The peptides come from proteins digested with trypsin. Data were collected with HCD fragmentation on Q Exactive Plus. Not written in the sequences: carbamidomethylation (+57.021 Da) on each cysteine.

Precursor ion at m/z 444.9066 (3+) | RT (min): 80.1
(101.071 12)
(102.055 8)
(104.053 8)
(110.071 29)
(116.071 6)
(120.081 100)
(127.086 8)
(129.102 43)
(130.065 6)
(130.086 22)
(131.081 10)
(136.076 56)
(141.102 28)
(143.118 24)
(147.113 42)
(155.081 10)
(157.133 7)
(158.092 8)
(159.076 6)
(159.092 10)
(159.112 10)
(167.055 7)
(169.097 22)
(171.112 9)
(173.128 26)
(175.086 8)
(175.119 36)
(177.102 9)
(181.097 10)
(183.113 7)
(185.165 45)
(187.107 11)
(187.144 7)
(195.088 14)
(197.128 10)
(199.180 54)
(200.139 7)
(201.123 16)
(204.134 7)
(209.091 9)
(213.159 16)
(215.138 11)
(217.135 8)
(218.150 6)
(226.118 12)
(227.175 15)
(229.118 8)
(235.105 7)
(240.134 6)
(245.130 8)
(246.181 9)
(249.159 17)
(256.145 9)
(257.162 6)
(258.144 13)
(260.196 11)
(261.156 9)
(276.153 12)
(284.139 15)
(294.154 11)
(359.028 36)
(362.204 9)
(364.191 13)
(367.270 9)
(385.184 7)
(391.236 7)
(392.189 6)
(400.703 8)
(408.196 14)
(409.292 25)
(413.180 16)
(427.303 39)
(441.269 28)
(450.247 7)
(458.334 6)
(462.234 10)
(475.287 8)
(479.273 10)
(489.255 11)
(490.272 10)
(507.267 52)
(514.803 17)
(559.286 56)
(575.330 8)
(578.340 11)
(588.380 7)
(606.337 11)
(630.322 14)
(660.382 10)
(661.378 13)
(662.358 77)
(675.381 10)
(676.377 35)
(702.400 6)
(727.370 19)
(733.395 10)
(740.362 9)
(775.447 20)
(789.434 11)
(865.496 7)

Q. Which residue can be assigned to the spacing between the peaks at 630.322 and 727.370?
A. Gap 97.048: proline (P), residue mass 97.053.

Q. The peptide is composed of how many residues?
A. It has 13 residues.

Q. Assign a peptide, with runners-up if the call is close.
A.
* HGVVGGVPAPWEK, probability 99%

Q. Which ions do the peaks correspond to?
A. imm(E) 102.055, imm(H) 110.071, y1-H2O 129.102, y1-NH3 130.086, y1 147.113, imm(W) 159.092, b2 195.088, b6-H2O²⁺ 245.130, y2-H2O 258.144, y2 276.153, b3 294.154, y6²⁺ 364.191, int PWE 413.180, b5 450.247, y3 462.234, a6 479.273, b6-H2O 489.255, b6 507.267, y4 559.286, a7 578.340, b7 606.337, y5 630.322, y6 727.370

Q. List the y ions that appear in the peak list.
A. y1, y2, y3, y4, y5 and y6.